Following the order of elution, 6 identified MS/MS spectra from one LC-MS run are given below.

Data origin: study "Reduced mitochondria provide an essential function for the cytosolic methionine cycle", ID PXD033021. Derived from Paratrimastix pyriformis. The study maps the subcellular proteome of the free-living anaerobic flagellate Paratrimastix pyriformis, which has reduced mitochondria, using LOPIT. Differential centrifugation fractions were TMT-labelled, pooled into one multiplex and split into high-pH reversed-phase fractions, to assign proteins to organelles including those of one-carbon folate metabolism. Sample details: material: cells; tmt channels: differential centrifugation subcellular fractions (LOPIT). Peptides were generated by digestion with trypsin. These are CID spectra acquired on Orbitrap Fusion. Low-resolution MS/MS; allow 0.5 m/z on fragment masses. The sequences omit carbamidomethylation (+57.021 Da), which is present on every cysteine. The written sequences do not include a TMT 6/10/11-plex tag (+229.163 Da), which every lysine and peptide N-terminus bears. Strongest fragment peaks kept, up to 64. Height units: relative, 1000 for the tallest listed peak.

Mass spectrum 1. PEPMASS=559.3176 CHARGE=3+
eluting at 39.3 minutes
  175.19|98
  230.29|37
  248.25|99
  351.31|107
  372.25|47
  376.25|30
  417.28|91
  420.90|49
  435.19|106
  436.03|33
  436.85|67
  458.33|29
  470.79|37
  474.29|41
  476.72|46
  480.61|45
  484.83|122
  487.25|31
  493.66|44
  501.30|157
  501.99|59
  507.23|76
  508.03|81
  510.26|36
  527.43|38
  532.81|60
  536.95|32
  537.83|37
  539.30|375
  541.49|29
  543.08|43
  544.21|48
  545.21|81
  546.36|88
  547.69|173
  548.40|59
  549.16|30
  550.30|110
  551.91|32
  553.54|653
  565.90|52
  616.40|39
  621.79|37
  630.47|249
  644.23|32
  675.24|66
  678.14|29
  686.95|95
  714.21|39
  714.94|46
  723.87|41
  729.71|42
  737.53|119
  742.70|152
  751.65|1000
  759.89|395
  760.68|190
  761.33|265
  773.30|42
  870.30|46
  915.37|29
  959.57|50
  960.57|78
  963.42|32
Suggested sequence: KREEEELER
Certainty: 99%
Also possible: n/a
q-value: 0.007
Assigned peaks:
  175.19|98 "y(1)"
  230.29|37 "?"
  248.25|99 "?"
  351.31|107 "?"
  372.25|47 "?"
  376.25|30 "?"
  417.28|91 "y(3)"
  420.90|49 "?"
  435.19|106 "?"
  436.03|33 "?"
  436.85|67 "?"
  458.33|29 "?"
  470.79|37 "?"
  474.29|41 "?"
  476.72|46 "?"
  480.61|45 "?"
  484.83|122 "?"
  487.25|31 "?"
  493.66|44 "?"
  501.30|157 "b(4)++ or b(8)+++"
  501.99|59 "?"
  507.23|76 "?"
  508.03|81 "?"
  510.26|36 "?"
  527.43|38 "?"
  532.81|60 "?"
  536.95|32 "?"
  537.83|37 "?"
  539.30|375 "?"
  541.49|29 "?"
  543.08|43 "?"
  544.21|48 "?"
  545.21|81 "y(8)++"
  546.36|88 "y(4)"
  547.69|173 "?"
  548.40|59 "?"
  549.16|30 "?"
  550.30|110 "?"
  551.91|32 "?"
  553.54|653 "precursor-H2O+++"
  565.90|52 "b(5)++"
  616.40|39 "?"
  621.79|37 "?"
  630.47|249 "b(6)++"
  644.23|32 "?"
  675.24|66 "y(5)"
  678.14|29 "?"
  686.95|95 "b(7)++"
  714.21|39 "?"
  714.94|46 "?"
  723.87|41 "?"
  729.71|42 "?"
  737.53|119 "?"
  742.70|152 "b(8)-H2O++"
  751.65|1000 "b(8)++"
  759.89|395 "?"
  760.68|190 "?"
  761.33|265 "?"
  773.30|42 "?"
  870.30|46 "?"
  915.37|29 "?"
  959.57|50 "?"
  960.57|78 "?"
  963.42|32 "?"

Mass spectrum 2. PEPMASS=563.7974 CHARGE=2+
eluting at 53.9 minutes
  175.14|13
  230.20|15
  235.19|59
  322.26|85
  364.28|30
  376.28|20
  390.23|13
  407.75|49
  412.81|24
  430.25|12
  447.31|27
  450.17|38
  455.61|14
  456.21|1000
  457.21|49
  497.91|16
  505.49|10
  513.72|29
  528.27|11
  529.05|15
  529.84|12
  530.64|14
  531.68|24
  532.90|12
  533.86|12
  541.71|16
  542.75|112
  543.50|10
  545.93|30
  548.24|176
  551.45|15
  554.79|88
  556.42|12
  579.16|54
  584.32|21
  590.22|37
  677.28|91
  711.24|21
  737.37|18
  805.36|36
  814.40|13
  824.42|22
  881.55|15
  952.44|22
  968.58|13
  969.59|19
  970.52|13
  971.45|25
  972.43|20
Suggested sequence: CTGYLGAR
Certainty: 90%
Also possible: n/a
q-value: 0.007
Assigned peaks:
  175.14|13 "?"
  230.20|15 "?"
  235.19|59 "?"
  322.26|85 "?"
  364.28|30 "?"
  376.28|20 "?"
  390.23|13 "?"
  407.75|49 "?"
  412.81|24 "?"
  430.25|12 "?"
  447.31|27 "?"
  450.17|38 "?"
  455.61|14 "?"
  456.21|1000 "?"
  457.21|49 "?"
  497.91|16 "?"
  505.49|10 "?"
  513.72|29 "?"
  528.27|11 "?"
  529.05|15 "?"
  529.84|12 "?"
  530.64|14 "?"
  531.68|24 "?"
  532.90|12 "?"
  533.86|12 "?"
  541.71|16 "?"
  542.75|112 "?"
  543.50|10 "?"
  545.93|30 "?"
  548.24|176 "b(3)"
  551.45|15 "?"
  554.79|88 "precursor-H2O++"
  556.42|12 "?"
  579.16|54 "y(5)"
  584.32|21 "?"
  590.22|37 "?"
  677.28|91 "?"
  711.24|21 "b(4)"
  737.37|18 "?"
  805.36|36 "?"
  814.40|13 "?"
  824.42|22 "b(5)"
  881.55|15 "?"
  952.44|22 "b(7)"
  968.58|13 "?"
  969.59|19 "?"
  970.52|13 "?"
  971.45|25 "?"
  972.43|20 "?"

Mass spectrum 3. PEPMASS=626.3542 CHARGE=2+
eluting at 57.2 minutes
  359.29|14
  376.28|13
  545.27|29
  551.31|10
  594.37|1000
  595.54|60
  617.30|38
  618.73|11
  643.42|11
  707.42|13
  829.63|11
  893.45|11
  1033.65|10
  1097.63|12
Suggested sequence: EGEAM(+15.99)LK
Certainty: 90%
Also possible: n/a
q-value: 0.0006
Assigned peaks:
  359.29|14 "?"
  376.28|13 "y(1)"
  545.27|29 "b(3)"
  551.31|10 "?"
  594.37|1000 "?"
  595.54|60 "?"
  617.30|38 "precursor-H2O++"
  618.73|11 "?"
  643.42|11 "?"
  707.42|13 "?"
  829.63|11 "?"
  893.45|11 "?"
  1033.65|10 "?"
  1097.63|12 "?"

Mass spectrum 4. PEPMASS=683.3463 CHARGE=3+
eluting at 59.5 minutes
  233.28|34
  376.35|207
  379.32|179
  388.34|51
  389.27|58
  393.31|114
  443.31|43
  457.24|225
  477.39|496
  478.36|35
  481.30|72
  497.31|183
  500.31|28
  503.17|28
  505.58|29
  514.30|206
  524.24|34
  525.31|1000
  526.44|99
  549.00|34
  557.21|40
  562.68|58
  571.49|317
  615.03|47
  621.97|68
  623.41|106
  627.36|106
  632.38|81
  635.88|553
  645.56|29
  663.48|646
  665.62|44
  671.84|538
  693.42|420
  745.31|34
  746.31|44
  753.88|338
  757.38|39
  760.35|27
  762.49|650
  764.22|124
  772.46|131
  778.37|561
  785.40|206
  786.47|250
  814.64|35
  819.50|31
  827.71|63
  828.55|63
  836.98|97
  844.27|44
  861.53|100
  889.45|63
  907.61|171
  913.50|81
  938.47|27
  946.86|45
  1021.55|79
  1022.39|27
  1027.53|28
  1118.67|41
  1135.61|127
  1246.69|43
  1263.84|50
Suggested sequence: TGHPYQNNEDWTK
Certainty: 99%
Also possible: n/a
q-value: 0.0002
Assigned peaks:
  233.28|34 "?"
  376.35|207 "y(1)"
  379.32|179 "?"
  388.34|51 "b(2)"
  389.27|58 "?"
  393.31|114 "b(5)++"
  443.31|43 "?"
  457.24|225 "b(6)++"
  477.39|496 "y(2)"
  478.36|35 "y(2) M+1"
  481.30|72 "?"
  497.31|183 "a(3)"
  500.31|28 "?"
  503.17|28 "?"
  505.58|29 "?"
  514.30|206 "b(7)++"
  524.24|34 "?"
  525.31|1000 "b(3)"
  526.44|99 "b(3) M+1"
  549.00|34 "?"
  557.21|40 "?"
  562.68|58 "?"
  571.49|317 "b(8)++"
  615.03|47 "?"
  621.97|68 "?"
  623.41|106 "y(8)-H2O++"
  627.36|106 "?"
  632.38|81 "y(8)++"
  635.88|553 "b(9)++"
  645.56|29 "?"
  663.48|646 "y(3)"
  665.62|44 "?"
  671.84|538 "?"
  693.42|420 "b(10)++"
  745.31|34 "?"
  746.31|44 "?"
  753.88|338 "?"
  757.38|39 "?"
  760.35|27 "?"
  762.49|650 "y(10)++"
  764.22|124 "?"
  772.46|131 "?"
  778.37|561 "y(4)"
  785.40|206 "b(5)"
  786.47|250 "b(11)++"
  814.64|35 "?"
  819.50|31 "?"
  827.71|63 "?"
  828.55|63 "?"
  836.98|97 "b(12)++"
  844.27|44 "?"
  861.53|100 "?"
  889.45|63 "y(5)-H2O"
  907.61|171 "y(5)"
  913.50|81 "b(6)"
  938.47|27 "?"
  946.86|45 "?"
  1021.55|79 "y(6)"
  1022.39|27 "y(6) M+1"
  1027.53|28 "b(7)"
  1118.67|41 "?"
  1135.61|127 "y(7)"
  1246.69|43 "?"
  1263.84|50 "?"

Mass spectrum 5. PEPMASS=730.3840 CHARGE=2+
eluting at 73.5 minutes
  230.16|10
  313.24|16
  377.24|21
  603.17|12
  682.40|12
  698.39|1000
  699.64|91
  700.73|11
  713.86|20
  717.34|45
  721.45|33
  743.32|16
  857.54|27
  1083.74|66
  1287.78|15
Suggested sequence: M(+15.99)PEPNAMVAVR
Certainty: 90%
Also possible: n/a
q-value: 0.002
Assigned peaks:
  230.16|10 "?"
  313.24|16 "?"
  377.24|21 "b(1)"
  603.17|12 "?"
  682.40|12 "b(4)-H2O"
  698.39|1000 "?"
  699.64|91 "?"
  700.73|11 "?"
  713.86|20 "?"
  717.34|45 "?"
  721.45|33 "precursor-H2O++"
  743.32|16 "?"
  857.54|27 "?"
  1083.74|66 "y(10)"
  1287.78|15 "?"

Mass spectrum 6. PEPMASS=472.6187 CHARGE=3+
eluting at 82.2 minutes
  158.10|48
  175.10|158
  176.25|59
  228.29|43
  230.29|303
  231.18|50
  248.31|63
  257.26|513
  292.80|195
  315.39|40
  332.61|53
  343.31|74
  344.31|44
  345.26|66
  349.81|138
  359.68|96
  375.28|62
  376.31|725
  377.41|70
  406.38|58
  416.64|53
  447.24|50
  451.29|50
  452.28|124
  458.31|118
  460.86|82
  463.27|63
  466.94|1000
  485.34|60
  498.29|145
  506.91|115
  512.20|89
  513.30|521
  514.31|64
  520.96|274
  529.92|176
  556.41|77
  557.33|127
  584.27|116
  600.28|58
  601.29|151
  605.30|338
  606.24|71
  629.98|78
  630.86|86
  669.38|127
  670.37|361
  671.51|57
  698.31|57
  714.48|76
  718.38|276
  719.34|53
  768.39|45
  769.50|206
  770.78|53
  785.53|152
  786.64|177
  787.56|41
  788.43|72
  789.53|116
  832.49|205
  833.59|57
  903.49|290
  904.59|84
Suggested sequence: DIFLNAHK
Certainty: 99%
Also possible: n/a
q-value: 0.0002
Assigned peaks:
  158.10|48 "?"
  175.10|158 "?"
  176.25|59 "?"
  228.29|43 "?"
  230.29|303 "?"
  231.18|50 "?"
  248.31|63 "?"
  257.26|513 "y(2)++"
  292.80|195 "y(3)++"
  315.39|40 "?"
  332.61|53 "?"
  343.31|74 "?"
  344.31|44 "?"
  345.26|66 "b(1)"
  349.81|138 "y(4)++"
  359.68|96 "b(4)++"
  375.28|62 "?"
  376.31|725 "y(1)"
  377.41|70 "y(1) M+1"
  406.38|58 "y(5)++"
  416.64|53 "?"
  447.24|50 "?"
  451.29|50 "?"
  452.28|124 "b(6)++"
  458.31|118 "b(2)"
  460.86|82 "?"
  463.27|63 "?"
  466.94|1000 "precursor-H2O+++"
  485.34|60 "?"
  498.29|145 "?"
  506.91|115 "?"
  512.20|89 "?"
  513.30|521 "y(2)"
  514.31|64 "y(2) M+1"
  520.96|274 "b(7)++"
  529.92|176 "?"
  556.41|77 "?"
  557.33|127 "?"
  584.27|116 "y(3)"
  600.28|58 "?"
  601.29|151 "?"
  605.30|338 "b(3)"
  606.24|71 "b(3) M+1"
  629.98|78 "?"
  630.86|86 "?"
  669.38|127 "?"
  670.37|361 "?"
  671.51|57 "?"
  698.31|57 "y(4)"
  714.48|76 "?"
  718.38|276 "b(4)"
  719.34|53 "b(4) M+1"
  768.39|45 "?"
  769.50|206 "?"
  770.78|53 "?"
  785.53|152 "?"
  786.64|177 "?"
  787.56|41 "?"
  788.43|72 "?"
  789.53|116 "?"
  832.49|205 "b(5)"
  833.59|57 "b(5) M+1"
  903.49|290 "b(6)"
  904.59|84 "b(6) M+1"